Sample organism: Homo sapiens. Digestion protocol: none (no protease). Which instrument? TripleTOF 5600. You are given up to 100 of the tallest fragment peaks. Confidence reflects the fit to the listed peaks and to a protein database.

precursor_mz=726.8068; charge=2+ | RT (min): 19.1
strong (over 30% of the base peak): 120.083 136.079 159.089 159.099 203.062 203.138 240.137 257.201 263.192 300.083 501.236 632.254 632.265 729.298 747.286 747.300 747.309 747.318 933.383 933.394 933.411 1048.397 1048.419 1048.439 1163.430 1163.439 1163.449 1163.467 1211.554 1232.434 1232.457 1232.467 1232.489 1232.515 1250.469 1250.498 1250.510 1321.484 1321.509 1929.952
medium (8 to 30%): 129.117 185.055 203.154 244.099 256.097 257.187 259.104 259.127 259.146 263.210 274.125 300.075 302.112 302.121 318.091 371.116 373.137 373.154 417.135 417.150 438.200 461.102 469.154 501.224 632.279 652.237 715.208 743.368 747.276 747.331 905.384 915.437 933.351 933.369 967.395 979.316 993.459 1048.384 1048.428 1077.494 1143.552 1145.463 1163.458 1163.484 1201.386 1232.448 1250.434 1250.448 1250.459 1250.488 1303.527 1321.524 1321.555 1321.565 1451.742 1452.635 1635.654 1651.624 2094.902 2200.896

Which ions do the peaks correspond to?
y2 at 203.138, b4 at 501.236, b5 at 632.265, b6 at 747.300, b7 at 933.383, b8 at 1048.397, b9 at 1163.430, b10 at 1250.459, b11 at 1321.509, b2-H2O at 240.137, b6-H2O at 729.298, b10-H2O at 1232.448, b11-H2O^2 at 652.237, a7 at 905.384, internal DDS-H2O at 300.083, internal DDS at 318.091, internal ENE at 373.137, imm. W at 159.089

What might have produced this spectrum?
KENEMDWDDSAL (confident, 99%)

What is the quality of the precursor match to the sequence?
Referenced to the computed m/z of 726.8010, the error is +8.0 ppm.